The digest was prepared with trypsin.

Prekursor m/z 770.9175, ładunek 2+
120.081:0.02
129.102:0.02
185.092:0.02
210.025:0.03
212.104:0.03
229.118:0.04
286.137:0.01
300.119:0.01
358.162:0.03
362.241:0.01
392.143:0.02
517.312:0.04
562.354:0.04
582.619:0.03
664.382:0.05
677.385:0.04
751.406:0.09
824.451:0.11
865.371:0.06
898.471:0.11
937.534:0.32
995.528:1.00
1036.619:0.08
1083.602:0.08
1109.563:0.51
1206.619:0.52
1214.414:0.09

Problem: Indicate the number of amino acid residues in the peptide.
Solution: It has 13 residues.

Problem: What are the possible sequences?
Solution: IDEFVIFDSLSKK 99%

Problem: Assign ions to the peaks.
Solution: 362.241: y3 | 562.354: y5 | 677.385: y6 | 824.451: y7 | 937.534: y8 | 1036.619: y9 | 229.118: b2 | 358.162: b3 | 129.102: y1-H2O | 392.143: DEF internal | 120.081: F immonium

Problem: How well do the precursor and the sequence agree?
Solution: m/z calculated: 770.9165. Resulting error: +1.3 ppm.